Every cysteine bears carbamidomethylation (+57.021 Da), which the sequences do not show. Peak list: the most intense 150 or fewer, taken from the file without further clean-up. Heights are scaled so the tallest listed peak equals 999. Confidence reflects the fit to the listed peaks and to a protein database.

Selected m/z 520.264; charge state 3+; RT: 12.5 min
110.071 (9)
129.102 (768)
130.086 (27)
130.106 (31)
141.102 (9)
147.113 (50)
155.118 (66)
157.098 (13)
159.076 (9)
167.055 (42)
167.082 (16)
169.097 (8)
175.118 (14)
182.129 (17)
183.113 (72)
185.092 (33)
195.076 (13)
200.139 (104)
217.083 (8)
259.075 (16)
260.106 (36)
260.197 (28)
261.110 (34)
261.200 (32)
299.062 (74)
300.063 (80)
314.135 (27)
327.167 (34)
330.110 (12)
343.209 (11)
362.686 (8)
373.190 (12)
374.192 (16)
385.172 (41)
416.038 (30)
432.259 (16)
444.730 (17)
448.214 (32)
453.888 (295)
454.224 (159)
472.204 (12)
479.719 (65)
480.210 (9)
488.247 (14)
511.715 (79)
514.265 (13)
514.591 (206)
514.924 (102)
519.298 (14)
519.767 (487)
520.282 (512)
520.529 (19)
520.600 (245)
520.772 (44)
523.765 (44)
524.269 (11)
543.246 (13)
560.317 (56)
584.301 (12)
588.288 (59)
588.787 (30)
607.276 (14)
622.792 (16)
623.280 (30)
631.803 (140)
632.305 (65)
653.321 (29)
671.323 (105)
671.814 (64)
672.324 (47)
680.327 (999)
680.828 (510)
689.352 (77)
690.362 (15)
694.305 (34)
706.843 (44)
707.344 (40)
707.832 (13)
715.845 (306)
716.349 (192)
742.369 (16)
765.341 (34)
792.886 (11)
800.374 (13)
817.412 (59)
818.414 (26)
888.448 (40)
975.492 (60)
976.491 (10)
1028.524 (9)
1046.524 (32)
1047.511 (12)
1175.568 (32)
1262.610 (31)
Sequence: KAPSEASAQEQREK
Match confidence: 99%
Mods: none
Elemental formula: C63H107N21O25
Monoisotopic mass: 1557.7747 Da
Share of listed intensity explained: 71%
Bonds covered: 12 of 13
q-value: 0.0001
Protein: rRNA methyltransferase 3, mitochondrial (MRM3, Q9HC36)
Location: 60-73
Species: Homo sapiens
Order taken from the database: R12-E13
Labelled peaks: 147.113: y1; 432.259: y3; 560.317: y4; 689.352: y5; 817.412: y6; 888.448: y7; 444.730: y7^2+; 975.492: y8; 488.247: y8^2+; 1046.524: y9; 523.765: y9^2+; 1175.568: y10; 588.288: y10^2+; 1262.610: y11; 631.803: y11^2+; 680.327: y12^2+; 453.888: y12^3+; 715.845: y13^2+; 200.139: b2; 584.301: b6; 671.323: b7; 742.369: b8; 706.843: b13^2+; 129.102: y1-H2O; 130.086: y1-NH3; 800.374: y6-NH3; 1028.524: y9-H2O; 622.792: y11-H2O^2+; 623.280: y11-NH3^2+; 671.814: y12-NH3^2+; 182.129: b2-H2O; 183.113: b2-NH3; 653.321: b7-H2O; 327.167: b7-H2O^2+; 362.686: b8-H2O^2+; 514.265: precursor-H2O^3+; 514.591: precursor-NH3^3+; 141.102: int. AP-CO; 157.098: int. PS-CO; 159.076: int. AS; 167.082: int. PS-H2O; 169.097: int. AP; 185.092: int. PS; 217.083: int. SE; 314.135: int. PSE; 385.172: int. APSE; 472.204: int. PSEAS; 130.106: y1-H2O isotope; 454.224: y12^3+ isotope; 514.924: precursor-NH3^3+ isotope; 524.269: y9^2+ isotope; 588.787: y10^2+ isotope; 632.305: y11^2+ isotope; 672.324: b7 isotope; 680.828: y12^2+ isotope; 707.344: b13^2+ isotope; 716.349: y13^2+ isotope; 818.414: y6 isotope; 976.491: y8 isotope

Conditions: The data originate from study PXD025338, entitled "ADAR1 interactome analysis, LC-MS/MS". The sample analysed here came from Homo sapiens. Sample conditions: strain: HEK-293T; material: cells. The peptides come from proteins digested with trypsin. The instrument was Q Exactive, and the fragmentation method was HCD.